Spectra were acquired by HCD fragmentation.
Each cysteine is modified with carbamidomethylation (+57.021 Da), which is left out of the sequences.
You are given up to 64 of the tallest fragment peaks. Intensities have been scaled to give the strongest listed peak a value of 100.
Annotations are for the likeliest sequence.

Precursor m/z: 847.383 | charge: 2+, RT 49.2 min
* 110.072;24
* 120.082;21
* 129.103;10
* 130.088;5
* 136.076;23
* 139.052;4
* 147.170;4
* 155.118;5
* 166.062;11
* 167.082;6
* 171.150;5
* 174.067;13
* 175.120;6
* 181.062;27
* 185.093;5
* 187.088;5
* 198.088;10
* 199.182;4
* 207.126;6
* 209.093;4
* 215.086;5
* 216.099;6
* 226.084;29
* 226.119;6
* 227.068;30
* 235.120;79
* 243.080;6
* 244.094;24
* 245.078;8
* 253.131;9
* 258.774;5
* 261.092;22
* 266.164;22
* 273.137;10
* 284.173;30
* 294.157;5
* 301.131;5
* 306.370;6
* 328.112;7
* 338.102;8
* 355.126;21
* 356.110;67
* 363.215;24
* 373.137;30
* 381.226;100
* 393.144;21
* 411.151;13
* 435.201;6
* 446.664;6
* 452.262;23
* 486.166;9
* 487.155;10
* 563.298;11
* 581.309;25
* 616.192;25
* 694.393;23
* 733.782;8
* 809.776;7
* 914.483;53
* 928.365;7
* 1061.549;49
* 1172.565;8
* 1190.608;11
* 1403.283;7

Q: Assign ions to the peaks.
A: 284.173: y2 +HK, 381.226: y3 +P, 452.262: y4 +A, 581.309: y5 +E, 694.393: y6 +I, 914.483: y8 +GY, 1061.549: y9 +F, 244.094: b2 +QD, 373.137: b3 +E, 129.103: y1-H2O, 130.088: y1-NH3, 266.164: y2-H2O, 363.215: y3-H2O, 563.298: y5-H2O, 226.084: b2-H2O, 227.068: b2-NH3, 355.126: b3-H2O, 356.110: b3-NH3, 486.166: b4-H2O, 487.155: b4-NH3, 616.192: b5-NH3, 216.099: a2, 207.126: int PH-CO, 235.120: int PH, 243.080: int EM-H2O, 245.078: int DE, 261.092: int EM, 435.201: int EAPH, 110.072: immonium H, 120.082: immonium F, 136.076: immonium Y

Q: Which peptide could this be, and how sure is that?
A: QDEMEFGYIEAPHK
Probability: 99%

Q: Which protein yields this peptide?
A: Protein-arginine deiminase type-1 (PADI1, Q9ULC6), residues 351 to 364.